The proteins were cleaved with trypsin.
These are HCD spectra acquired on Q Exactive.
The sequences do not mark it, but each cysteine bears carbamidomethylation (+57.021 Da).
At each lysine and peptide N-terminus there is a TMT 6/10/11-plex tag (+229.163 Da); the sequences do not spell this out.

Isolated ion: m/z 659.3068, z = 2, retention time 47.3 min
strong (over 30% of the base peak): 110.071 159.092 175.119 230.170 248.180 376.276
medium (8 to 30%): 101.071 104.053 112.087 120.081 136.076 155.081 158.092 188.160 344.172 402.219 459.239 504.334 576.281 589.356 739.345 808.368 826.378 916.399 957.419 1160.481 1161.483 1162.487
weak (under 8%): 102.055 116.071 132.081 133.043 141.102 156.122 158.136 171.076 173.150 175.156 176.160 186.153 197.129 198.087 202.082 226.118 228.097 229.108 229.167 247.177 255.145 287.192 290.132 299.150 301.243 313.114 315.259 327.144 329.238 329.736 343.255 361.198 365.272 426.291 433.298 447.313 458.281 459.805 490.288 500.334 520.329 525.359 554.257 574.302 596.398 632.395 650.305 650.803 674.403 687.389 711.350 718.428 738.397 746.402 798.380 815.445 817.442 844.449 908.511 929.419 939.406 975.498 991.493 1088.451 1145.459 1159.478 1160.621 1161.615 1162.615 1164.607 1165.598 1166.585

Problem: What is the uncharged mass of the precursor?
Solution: M = (m/z − 1.00728) × 2 = 1316.599 Da.

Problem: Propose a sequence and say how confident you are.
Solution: GDSSYSMWR
Match confidence: 0.99
Alternatives: none in contention

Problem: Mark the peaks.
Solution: 104.05 = immonium M, 112.09 = immonium R-NH3, 136.08 = immonium Y, 158.09 = y1-NH3, 159.09 = immonium W, 175.12 = y1, 230.17 = tag ion, 287.19 = b1, 344.17 = y2-NH3, 361.20 = y2, 402.22 = b2, 576.28 = b4, 650.31 = precursor-H2O++, 650.80 = precursor-H2O++ iso1, 711.35 = a5, 739.35 = b5, 798.38 = a6, 808.37 = b6-H2O, 826.38 = b6, 916.40 = y7, 929.42 = a7, 939.41 = b7-H2O, 957.42 = b7

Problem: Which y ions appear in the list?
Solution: y1, y2 and y7.

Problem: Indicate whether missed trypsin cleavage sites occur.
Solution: None were missed.